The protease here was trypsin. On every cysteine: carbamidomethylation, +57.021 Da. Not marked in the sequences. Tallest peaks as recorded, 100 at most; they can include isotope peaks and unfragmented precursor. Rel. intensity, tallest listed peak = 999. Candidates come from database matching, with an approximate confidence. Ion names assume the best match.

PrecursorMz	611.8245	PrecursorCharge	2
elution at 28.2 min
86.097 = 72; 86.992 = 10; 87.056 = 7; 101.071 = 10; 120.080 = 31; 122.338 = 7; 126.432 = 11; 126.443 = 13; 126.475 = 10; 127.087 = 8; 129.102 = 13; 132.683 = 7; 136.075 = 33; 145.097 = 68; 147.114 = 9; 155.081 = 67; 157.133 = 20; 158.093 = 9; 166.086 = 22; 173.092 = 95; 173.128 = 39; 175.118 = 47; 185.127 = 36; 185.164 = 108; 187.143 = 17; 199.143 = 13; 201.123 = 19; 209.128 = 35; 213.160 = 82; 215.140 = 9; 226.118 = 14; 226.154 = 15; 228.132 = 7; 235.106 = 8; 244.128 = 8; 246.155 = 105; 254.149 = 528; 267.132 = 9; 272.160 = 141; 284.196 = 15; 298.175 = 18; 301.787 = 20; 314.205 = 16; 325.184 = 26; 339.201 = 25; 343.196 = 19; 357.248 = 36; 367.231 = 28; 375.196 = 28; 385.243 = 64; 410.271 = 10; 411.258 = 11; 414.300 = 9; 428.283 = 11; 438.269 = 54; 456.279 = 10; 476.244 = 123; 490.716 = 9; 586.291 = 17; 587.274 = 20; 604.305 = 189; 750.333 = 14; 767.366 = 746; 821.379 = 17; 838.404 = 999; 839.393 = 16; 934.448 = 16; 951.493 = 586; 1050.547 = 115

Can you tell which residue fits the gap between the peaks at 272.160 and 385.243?
Measured gap 113.083 versus residue mass 113.084: a match to leucine or isoleucine (L/I).

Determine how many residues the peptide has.
Residue count: 11.

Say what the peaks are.
L/I immonium at 86.10 | Q immonium at 101.07 | Y immonium at 136.08 | a2 at 145.10 | b2-H2O at 155.08 | int(LA-CO) at 157.13 | y1-NH3 at 158.09 | b2 at 173.09 | int(TV-CO) at 173.13 | y1 at 175.12 | int(LA) at 185.13 | int(VL-CO) at 185.16 | int(TV) at 201.12 | int(VL) at 213.16 | int(AY) at 235.11 | y2 at 246.16 | b3-H2O at 254.15 | b3 at 272.16 | int(VLA) at 284.20 | int(TVL) at 314.21 | a4 at 357.25 | b4-H2O at 367.23 | y3 at 375.20 | b4 at 385.24 | a5 at 428.28 | b5-H2O at 438.27 | b5 at 456.28 | y4 at 476.24 | y5-H2O at 586.29 | y5-NH3 at 587.27 | y5 at 604.31 | y6-NH3 at 750.33 | y6 at 767.37 | y7-NH3 at 821.38 | y7 at 838.40 | y8 at 951.49 | y9 at 1050.55

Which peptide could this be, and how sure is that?
* ATVLAYQTEAR (0.99)

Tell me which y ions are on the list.
y1, y2, y3, y4, y5, y6, y7, y8 and y9.

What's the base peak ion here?
That peak, m/z 838.404, is y7: the last 7 residues (AYQTEAR), charge 1+.

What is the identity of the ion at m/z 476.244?
It is y4 at m/z 476.244: the last 4 residues (TEAR), charge 1+.

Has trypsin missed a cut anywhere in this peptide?
Zero missed sites.